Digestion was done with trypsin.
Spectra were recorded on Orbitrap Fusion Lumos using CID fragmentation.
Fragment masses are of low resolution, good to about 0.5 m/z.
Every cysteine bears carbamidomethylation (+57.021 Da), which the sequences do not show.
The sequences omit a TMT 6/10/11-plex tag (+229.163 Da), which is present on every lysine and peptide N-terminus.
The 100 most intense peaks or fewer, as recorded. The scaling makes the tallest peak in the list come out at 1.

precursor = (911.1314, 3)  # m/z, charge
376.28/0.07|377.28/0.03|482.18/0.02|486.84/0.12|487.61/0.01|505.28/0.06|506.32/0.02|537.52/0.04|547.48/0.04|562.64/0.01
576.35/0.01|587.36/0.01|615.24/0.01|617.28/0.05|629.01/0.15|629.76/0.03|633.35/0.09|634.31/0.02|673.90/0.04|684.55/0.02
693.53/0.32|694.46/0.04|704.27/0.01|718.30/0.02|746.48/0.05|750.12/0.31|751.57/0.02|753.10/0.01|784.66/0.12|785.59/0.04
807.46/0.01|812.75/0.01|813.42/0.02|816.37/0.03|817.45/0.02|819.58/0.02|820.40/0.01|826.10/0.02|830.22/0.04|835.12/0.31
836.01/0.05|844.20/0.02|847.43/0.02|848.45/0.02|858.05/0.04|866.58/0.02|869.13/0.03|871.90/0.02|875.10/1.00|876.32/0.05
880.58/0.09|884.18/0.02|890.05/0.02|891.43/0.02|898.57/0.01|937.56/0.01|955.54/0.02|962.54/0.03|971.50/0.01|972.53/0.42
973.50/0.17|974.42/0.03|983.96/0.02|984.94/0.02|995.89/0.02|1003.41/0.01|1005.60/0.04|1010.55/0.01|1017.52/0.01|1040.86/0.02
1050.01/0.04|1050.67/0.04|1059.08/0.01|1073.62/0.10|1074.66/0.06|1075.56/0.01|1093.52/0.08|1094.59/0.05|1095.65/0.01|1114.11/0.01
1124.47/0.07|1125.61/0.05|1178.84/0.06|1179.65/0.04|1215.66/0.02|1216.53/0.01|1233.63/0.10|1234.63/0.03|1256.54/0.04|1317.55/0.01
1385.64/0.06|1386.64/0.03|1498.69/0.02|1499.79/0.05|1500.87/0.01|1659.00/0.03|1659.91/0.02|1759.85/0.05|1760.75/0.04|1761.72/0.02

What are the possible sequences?
FPLM(+15.99)LDMYELCTPELQEK, 90% or FPLMLDM(+15.99)YELCTPELQEK, 5%
Too few site-determining ions to place the modification firmly.

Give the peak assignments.
376.28 (y1), 505.28 (y2), 633.35 (y3), 746.48 (y4), 972.53 (y6), 486.84 (y6^2), 1073.62 (y7), 1233.63 (y8), 617.28 (y8^2), 673.90 (y9^2), 962.54 (b6), 1093.52 (b7), 1256.54 (b8), 629.01 (b8^2), 1385.64 (b9), 693.53 (b9^2), 1498.69 (b10), 750.12 (b10^2), 1759.85 (b12), 880.58 (b12^2), 1050.01 (b15^2), 506.32 (y2+i), 634.31 (y3+i), 973.50 (y6+i), 1074.66 (y7+i), 1094.59 (b7+i), 1234.63 (y8+i), 1386.64 (b9+i), 1760.75 (b12+i)

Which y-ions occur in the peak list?
y1, y2, y3, y4, y6, y7, y8 and y9.

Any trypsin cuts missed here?
No missed cleavages.

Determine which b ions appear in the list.
b6, b7, b8, b9, b10, b12 and b15.